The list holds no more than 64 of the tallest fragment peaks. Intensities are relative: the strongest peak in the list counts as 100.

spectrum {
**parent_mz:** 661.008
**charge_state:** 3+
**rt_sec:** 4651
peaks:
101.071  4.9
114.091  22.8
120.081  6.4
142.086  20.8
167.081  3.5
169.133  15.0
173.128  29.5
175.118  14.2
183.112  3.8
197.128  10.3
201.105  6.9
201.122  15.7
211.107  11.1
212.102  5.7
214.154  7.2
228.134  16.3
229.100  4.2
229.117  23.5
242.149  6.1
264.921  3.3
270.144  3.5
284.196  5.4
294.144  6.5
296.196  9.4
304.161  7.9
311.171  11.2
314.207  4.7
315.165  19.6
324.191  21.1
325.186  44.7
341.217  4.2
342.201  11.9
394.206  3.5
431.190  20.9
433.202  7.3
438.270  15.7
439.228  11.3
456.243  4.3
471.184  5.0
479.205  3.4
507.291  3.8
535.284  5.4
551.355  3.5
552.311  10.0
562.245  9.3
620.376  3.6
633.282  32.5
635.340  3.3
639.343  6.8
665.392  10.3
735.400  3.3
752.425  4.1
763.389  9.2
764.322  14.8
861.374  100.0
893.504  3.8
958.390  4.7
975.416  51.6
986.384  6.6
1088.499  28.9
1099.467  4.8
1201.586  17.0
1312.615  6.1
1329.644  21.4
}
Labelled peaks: 175.118: y(1), 304.161: y(2), 433.202: y(3), 562.245: y(4), 633.282: y(5), 764.322: y(6), 861.374: y(7), 431.190: y(7)^2, 975.416: y(8), 1088.499: y(9), 1201.586: y(10), 1329.644: y(11), 763.389: y(13)^2, 142.086: b(1), 229.117: b(2), 342.201: b(3), 456.243: b(4), 893.504: b(8), 958.390: y(8)-NH3, 479.205: y(8)-H2O^2, 1312.615: y(11)-NH3, 211.107: b(2)-H2O, 324.191: b(3)-H2O, 535.284: b(5)-H2O, 635.340: b(6)-NH3, 114.091: a(1), 201.122: a(2), 314.207: a(3), 169.133: internal PV-CO, 197.128: internal PV, 201.105: internal PM-CO, 212.102: internal NP, 214.154: internal QI-CO, 228.134: internal LN, 229.100: internal PM, 242.149: internal QI, 311.171: internal NPV, 315.165: internal SLN, 325.186: internal LNP, 341.217: internal VQI, 438.270: internal PVQI, 439.228: internal NPVQ, 551.355: internal PVQIL, 665.392: internal PVQILN, 101.071: imm Q
Proposed peptides:
  (ac)-VSLNPVQILNPMAEEER [0.99]
Molecular formula: C85H141N23O29S; Matched intensity: 85%; Backbone bonds with an ion: 15 of 16; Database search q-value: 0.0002; From protein: T-complex protein 1 subunit beta (LOC116289398, A0A6P8HHW9); Precursor neutral mass: 1980.002 Da

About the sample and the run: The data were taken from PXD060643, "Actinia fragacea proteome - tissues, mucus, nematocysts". Sample: Actinia fragacea. Experimental condition: material: nematocysts; extract: SDT buffer protein extract, trypsin digest. Digestion was done with trypsin. Measurements were performed with Q Exactive HF as the instrument.